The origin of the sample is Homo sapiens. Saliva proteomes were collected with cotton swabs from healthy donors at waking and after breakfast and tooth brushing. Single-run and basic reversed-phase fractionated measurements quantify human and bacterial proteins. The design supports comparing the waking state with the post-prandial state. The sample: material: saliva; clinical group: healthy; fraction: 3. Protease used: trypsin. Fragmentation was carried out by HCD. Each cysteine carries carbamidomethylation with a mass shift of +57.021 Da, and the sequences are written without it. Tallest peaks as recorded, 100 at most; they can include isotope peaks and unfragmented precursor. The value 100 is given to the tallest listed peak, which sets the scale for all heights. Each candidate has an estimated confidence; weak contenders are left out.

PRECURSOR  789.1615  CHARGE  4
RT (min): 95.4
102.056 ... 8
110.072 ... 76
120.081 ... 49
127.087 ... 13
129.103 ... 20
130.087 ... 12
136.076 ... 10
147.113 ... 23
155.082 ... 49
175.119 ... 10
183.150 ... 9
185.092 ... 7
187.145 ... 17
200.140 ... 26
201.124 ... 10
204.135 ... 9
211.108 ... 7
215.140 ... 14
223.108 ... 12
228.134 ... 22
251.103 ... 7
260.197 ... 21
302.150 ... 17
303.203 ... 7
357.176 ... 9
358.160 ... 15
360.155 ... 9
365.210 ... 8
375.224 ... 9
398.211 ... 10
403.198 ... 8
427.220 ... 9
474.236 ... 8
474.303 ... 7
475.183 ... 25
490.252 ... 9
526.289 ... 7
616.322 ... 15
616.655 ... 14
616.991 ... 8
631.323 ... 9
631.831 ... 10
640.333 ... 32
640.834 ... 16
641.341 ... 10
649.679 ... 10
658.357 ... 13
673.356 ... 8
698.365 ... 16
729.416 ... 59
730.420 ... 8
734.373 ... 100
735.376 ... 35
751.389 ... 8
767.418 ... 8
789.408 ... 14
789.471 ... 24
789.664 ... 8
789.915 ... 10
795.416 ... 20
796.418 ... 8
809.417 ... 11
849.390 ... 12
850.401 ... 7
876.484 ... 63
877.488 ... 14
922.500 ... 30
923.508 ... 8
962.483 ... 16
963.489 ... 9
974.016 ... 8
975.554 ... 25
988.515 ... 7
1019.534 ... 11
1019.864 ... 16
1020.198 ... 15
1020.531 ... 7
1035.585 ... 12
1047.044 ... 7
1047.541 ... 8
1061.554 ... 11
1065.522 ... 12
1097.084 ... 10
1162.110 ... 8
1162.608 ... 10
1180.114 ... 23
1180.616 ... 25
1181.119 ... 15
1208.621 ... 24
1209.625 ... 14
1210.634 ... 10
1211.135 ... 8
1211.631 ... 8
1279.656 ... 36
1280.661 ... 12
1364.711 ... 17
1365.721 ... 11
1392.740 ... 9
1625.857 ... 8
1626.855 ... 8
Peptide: PGFTALAHPSSLTIGTTHGVFVLDPFDDLK
Estimated confidence: high, 99%
Elemental formula: C146H221N35O43
Mass error: -0.4 ppm
Bond coverage: 18 of 29
Measured neutral mass: 3152.617 Da
Assigned peaks:
| m/z | ion |
|---|---|
| 110.072 | imm. H |
| 120.081 | imm. F |
| 127.087 | a2 |
| 129.103 | y1-H2O |
| 130.087 | y1-NH3 |
| 147.113 | y1 |
| 155.082 | b2 |
| 185.092 | int PS |
| 187.145 | int LT-CO |
| 201.124 | int SL |
| 215.140 | int LT |
| 260.197 | y2 |
| 302.150 | b3 |
| 360.155 | int DPF |
| 375.224 | y3 |
| 398.211 | b8++ |
| 403.198 | b4 |
| 474.236 | b5 |
| 475.183 | int DPFD |
| 490.252 | y4 |
| 616.322 | b19+++ |
| 616.655 | b19+++ M+1 |
| 616.991 | b19+++ M+2 |
| 631.831 | b13-H2O++ |
| 658.357 | b7 |
| 698.365 | b21+++ |
| 734.373 | y6 |
| 735.376 | y6 M+1 |
| 751.389 | y13++ |
| 767.418 | a8 |
| 795.416 | b8 |
| 796.418 | b8 M+1 |
| 962.483 | y8 |
| 963.489 | y8 M+1 |
| 1019.534 | y29+++ |
| 1019.864 | y29+++ M+1 |
| 1020.198 | y29+++ M+2 |
| 1020.531 | y29+++ M+3 |
| 1047.044 | b21++ |
| 1047.541 | b21++ M+1 |
| 1061.554 | y9 |
| 1180.114 | y22++ |
| 1180.616 | y22++ M+1 |
| 1181.119 | y22++ M+2 |
| 1208.621 | y10 |
| 1209.625 | y10 M+1 |
| 1210.634 | y10 M+2 |
| 1211.631 | y10 M+3 |
| 1364.711 | y12 |
| 1365.721 | y12 M+1 |